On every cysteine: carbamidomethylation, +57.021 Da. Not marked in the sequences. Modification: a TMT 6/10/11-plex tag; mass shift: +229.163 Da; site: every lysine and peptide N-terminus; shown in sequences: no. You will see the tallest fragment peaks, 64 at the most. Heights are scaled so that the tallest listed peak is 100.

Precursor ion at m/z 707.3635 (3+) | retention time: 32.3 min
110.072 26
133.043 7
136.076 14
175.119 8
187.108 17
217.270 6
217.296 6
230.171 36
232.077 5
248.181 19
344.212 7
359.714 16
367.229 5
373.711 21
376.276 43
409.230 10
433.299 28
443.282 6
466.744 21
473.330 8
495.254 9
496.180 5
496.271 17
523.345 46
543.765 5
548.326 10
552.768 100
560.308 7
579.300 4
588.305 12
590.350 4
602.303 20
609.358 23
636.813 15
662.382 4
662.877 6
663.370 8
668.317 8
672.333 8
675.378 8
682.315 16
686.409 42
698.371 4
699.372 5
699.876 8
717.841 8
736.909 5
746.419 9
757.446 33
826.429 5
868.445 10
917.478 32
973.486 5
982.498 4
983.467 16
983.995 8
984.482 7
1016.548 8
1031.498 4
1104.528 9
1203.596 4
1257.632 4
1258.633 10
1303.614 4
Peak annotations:
110.07  Imm-H
133.04  Imm-C(cam)
136.08  Imm-Y
230.17  intact tag
232.08  internal-CA
367.23  b1
373.71  b4++
376.28  y1
409.23  b5++
466.74  b6++
495.25  b7++
496.27  b2
523.35  y2
543.77  b8-H2O++
552.77  b8++
602.30  b9++
609.36  b3
682.32  b10++
686.41  y3
717.84  b11++
746.42  b4
757.45  y4
917.48  y5
1016.55  y6
1104.53  b8
1203.60  b9
1303.61  y9
Best candidate: HELHADGDVCAYFK
Match confidence: almost certain
Error: +5.9 ppm
Explained intensity: 65%
Bond coverage: 13 of 13
Source protein: Uncharacterized protein RGD1307907_predicted (Tmem87b, A6HQ39)
Protein positions: 113-126
Organism: Rattus norvegicus
Residues the ladder does not order: none

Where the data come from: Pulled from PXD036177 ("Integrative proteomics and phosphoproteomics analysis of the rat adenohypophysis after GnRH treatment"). Sample species: Rattus norvegicus. Recorded for this sample: material: adenohypophysis; multiplexed conditions: negative control and GnRH (gonadorelin) treated. Protease: trypsin. MS/MS on Q Exactive HF, fragmentation by HCD.